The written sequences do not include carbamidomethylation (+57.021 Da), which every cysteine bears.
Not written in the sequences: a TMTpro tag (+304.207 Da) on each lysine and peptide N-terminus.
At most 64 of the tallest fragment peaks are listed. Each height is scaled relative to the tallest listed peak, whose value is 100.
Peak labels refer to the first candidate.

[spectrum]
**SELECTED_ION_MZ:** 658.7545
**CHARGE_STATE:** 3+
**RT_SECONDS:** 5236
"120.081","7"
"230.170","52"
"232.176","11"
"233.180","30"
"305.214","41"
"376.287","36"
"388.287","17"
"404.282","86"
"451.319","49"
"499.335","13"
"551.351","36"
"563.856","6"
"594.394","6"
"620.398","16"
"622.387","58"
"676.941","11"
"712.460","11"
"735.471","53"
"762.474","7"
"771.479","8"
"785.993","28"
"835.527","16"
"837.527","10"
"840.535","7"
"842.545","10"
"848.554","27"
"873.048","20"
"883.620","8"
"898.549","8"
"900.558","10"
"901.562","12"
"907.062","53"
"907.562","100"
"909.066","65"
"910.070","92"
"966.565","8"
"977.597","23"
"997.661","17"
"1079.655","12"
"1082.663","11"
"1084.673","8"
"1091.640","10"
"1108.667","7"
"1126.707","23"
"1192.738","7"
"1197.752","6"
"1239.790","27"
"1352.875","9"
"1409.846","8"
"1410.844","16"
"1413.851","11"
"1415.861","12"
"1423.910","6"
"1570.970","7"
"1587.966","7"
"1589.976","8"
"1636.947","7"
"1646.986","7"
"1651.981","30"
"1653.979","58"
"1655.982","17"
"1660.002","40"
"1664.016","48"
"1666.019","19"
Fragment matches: b1 (404.28), b3 (622.39), b4 (735.47), y1 (451.32), cleaved tag (305.21), a1 (376.29), b2 (551.35), y8^2+ (785.99), b5 (848.55), y5 (1239.79), b6 (977.60), y4 (1126.71), y3 (997.66), y5^2+ (620.40), y3^2+ (499.34), y6^2+ (676.94), y7^2+ (712.46), b7 (1091.64), y6 (1352.88), y2 (883.62), immonium F (120.08), b8^2+ (762.47), y8 (1570.97), y7 (1423.91), y4^2+ (563.86), a3 (594.39)
Peptide: VFAILENKK [99%]
Mods: only the fixed ones | Theoretical neutral mass: 1973.2495 Da | Mass error: -4.0 ppm | Matched intensity: 42% | Species: Homo sapiens | Neutral mass: 1973.242 Da | Stretches of unproven order: none

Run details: The sample originates from Homo sapiens. The digest was prepared with trypsin. Data were collected with HCD fragmentation on Orbitrap Exploris 480.